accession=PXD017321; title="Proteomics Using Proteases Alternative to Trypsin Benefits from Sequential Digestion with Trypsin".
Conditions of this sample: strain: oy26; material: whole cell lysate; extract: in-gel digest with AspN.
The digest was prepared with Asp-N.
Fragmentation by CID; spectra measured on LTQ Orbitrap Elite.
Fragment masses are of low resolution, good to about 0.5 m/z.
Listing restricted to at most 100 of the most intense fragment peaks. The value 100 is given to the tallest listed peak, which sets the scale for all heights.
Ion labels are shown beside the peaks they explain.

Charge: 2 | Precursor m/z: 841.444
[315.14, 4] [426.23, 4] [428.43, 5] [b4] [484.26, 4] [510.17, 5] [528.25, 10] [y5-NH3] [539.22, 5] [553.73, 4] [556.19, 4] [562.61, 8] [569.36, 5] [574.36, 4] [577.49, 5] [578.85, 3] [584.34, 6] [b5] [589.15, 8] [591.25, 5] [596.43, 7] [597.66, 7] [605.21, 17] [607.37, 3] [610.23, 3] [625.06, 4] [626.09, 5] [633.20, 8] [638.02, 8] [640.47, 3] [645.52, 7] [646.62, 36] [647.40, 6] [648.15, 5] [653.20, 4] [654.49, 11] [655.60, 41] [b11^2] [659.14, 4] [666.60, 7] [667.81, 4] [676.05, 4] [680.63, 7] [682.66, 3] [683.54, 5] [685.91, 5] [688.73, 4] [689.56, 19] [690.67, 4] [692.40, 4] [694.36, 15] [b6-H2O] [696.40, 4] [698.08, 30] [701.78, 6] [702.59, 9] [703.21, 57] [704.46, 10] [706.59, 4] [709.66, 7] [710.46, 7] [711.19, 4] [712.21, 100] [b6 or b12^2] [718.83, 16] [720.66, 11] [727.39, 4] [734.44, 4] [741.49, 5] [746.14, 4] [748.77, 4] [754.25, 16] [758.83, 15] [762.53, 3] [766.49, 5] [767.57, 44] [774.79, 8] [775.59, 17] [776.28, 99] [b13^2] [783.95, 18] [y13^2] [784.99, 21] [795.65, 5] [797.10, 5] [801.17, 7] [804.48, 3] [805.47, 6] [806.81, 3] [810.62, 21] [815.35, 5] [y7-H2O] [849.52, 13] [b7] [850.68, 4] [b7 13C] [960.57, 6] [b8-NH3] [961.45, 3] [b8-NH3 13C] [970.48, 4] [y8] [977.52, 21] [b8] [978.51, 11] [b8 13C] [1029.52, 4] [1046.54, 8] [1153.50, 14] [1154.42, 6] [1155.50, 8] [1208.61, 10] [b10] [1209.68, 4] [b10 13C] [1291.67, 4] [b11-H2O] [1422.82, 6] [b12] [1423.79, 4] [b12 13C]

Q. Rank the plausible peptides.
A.
  DALKRQHQC(+57.02)ATIQL (99%)